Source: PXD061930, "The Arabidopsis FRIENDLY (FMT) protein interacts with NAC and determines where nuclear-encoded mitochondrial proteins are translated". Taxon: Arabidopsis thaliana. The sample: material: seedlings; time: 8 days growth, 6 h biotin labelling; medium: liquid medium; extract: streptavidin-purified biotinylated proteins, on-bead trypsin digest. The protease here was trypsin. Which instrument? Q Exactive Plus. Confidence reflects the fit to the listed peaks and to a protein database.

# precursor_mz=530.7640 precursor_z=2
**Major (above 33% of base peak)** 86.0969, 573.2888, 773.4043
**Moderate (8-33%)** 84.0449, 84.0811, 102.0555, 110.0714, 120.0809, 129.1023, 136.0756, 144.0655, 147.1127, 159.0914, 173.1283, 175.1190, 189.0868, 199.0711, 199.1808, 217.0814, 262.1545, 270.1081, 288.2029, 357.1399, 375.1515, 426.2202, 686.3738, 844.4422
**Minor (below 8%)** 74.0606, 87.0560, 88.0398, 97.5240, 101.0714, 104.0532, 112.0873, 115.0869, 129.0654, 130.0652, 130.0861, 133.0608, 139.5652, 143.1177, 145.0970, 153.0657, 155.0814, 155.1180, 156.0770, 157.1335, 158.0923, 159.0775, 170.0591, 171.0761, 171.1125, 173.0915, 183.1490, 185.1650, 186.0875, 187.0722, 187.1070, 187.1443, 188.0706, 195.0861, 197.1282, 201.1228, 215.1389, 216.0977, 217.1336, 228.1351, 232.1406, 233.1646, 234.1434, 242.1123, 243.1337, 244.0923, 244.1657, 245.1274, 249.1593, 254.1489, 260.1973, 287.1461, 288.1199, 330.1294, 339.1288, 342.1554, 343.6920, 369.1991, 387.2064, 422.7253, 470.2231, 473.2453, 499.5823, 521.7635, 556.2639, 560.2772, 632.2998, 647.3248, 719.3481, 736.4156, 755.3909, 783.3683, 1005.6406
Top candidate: DTASIFGHGR, probability 99%
Mods: none
Formula: C45H69N15O15
Error: +3.5 ppm
Share of listed intensity explained: 63%
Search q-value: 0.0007
Precursor neutral mass: 1059.513 Da
Stretches of unproven order: none
Identified fragments:
74.06 → imm(T)
86.10 → imm(L/I)
88.04 → a1
110.07 → imm(H)
112.09 → imm(R-NH3)
120.08 → imm(F)
145.10 → internal-TA-CO
155.08 → internal-TA-H2O
158.09 → y1-NH3
159.08 → internal-AS
173.09 → internal-TA
173.13 → internal-SI-CO
175.12 → y1
189.09 → a2
195.09 → internal-GH
199.07 → b2-H2O
201.12 → internal-SI
217.08 → b2
232.14 → y2
270.11 → b3-H2O
287.15 → y5^2
288.12 → b3
342.16 → internal-FGH
343.69 → y6^2
357.14 → b4-H2O
369.20 → y3
375.15 → b4
387.21 → y7^2
422.73 → y8^2
426.22 → y4
470.22 → b5-H2O
473.25 → y9^2
556.26 → y5-NH3
573.29 → y5
686.37 → y6
755.39 → y7-H2O
773.40 → y7
844.44 → y8